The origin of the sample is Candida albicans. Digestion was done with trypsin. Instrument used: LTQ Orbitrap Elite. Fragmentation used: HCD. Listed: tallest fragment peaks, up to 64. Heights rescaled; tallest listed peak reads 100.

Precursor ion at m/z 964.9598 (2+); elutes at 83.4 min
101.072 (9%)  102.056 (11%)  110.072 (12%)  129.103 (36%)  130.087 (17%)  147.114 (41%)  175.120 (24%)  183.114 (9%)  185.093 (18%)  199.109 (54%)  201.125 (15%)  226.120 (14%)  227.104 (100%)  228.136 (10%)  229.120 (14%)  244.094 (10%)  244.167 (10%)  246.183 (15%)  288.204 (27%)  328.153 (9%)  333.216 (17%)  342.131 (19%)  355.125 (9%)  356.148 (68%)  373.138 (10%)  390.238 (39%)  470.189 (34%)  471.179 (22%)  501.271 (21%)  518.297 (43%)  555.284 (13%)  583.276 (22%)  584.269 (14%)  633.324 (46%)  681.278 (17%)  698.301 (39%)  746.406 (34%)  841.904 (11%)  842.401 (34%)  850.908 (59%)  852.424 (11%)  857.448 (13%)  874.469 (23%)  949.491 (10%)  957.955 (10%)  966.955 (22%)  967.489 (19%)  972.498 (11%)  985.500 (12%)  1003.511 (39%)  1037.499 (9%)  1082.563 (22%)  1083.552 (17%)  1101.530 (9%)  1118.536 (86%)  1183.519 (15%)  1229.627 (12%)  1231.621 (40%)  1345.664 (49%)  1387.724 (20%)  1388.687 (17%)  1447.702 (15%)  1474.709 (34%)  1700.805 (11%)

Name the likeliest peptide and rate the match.
IDPEENLDEQLDQGSVK
Est. probability: 99%

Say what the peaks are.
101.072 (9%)[immonium Q]  102.056 (11%)[immonium E]  110.072 (12%)[none]  129.103 (36%)[y1-H2O]  130.087 (17%)[y1-NH3]  147.114 (41%)[y1]  175.120 (24%)[none]  183.114 (9%)[none]  185.093 (18%)[none]  199.109 (54%)[internal PE-CO]  201.125 (15%)[a2]  226.120 (14%)[none]  227.104 (100%)[internal PE]  228.136 (10%)[internal NL]  229.120 (14%)[b2]  244.094 (10%)[internal EN]  244.167 (10%)[none]  246.183 (15%)[y2]  288.204 (27%)[none]  328.153 (9%)[none]  333.216 (17%)[y3]  342.131 (19%)[internal DPE]  355.125 (9%)[internal EEN-H2O]  356.148 (68%)[internal PEE]  373.138 (10%)[internal EEN]  390.238 (39%)[y4]  470.189 (34%)[internal PEEN]  471.179 (22%)[none]  501.271 (21%)[y5-NH3]  518.297 (43%)[y5]  555.284 (13%)[none]  583.276 (22%)[internal PEENL]  584.269 (14%)[none]  633.324 (46%)[y6]  681.278 (17%)[b6-NH3]  698.301 (39%)[b6]  746.406 (34%)[y7]  841.904 (11%)[y15-H2O++]  842.401 (34%)[y15-NH3++]  850.908 (59%)[y15++]  852.424 (11%)[none]  857.448 (13%)[y8-NH3]  874.469 (23%)[y8]  949.491 (10%)[none]  957.955 (10%)[none]  966.955 (22%)[none]  967.489 (19%)[none]  972.498 (11%)[none]  985.500 (12%)[y9-H2O]  1003.511 (39%)[y9]  1037.499 (9%)[none]  1082.563 (22%)[none]  1083.552 (17%)[none]  1101.530 (9%)[none]  1118.536 (86%)[y10]  1183.519 (15%)[b10]  1229.627 (12%)[none]  1231.621 (40%)[y11]  1345.664 (49%)[y12]  1387.724 (20%)[none]  1388.687 (17%)[none]  1447.702 (15%)[none]  1474.709 (34%)[y13]  1700.805 (11%)[y15]

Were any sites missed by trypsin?
None present.

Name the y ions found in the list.
y1, y2, y3, y4, y5, y6, y7, y8, y9, y10, y11, y12, y13 and y15.

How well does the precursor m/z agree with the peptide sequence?
m/z (calc) = 964.9578; error = +2.1 ppm.